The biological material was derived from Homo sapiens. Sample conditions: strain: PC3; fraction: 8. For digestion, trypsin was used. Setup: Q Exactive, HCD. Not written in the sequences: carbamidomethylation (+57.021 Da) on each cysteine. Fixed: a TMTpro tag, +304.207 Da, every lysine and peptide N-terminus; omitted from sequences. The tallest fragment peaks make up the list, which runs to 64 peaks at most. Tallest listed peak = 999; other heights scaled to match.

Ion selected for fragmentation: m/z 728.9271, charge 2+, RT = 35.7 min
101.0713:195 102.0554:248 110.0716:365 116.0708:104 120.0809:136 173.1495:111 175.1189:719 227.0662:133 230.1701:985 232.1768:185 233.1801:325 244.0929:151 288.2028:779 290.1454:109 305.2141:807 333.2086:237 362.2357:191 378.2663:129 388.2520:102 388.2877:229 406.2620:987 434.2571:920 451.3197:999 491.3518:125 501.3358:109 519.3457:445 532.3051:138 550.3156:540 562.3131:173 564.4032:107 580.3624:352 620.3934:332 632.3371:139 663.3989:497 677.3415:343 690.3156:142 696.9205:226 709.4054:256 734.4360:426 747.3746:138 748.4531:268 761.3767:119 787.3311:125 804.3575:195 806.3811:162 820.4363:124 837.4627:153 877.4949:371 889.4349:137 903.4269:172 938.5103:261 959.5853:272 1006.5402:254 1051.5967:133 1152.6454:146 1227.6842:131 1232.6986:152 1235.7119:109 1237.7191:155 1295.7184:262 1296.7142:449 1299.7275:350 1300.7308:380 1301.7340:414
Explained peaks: [(451.3197, "y1"), (580.3624, "y2"), (709.4054, "y3"), (837.4627, "y4"), (938.5103, "y5"), (1051.5967, "y6"), (406.2620, "b1"), (519.3457, "b2"), (620.3934, "b3"), (748.4531, "b4"), (877.4949, "b5"), (1006.5402, "b6"), (820.4363, "y4-NH3"), (501.3358, "b2-H2O"), (378.2663, "a1"), (491.3518, "a2"), (101.0713, "imm(Q)"), (102.0554, "imm(E)"), (305.2141, "cleaved tag")]
First choice: TLTQEEK [0.99]
PTMs: only the fixed ones
Chemical formula: C51[13C]14H111N11[15N]4O21
Precursor error: -2.3 ppm
Intensity explained: 35%
Cleavages seen: 6 of 6
Protein match: tRNA (guanine(10)-N(2))-methyltransferase TRMT11 (TRMT11, Q7Z4G4)
Organism: Homo sapiens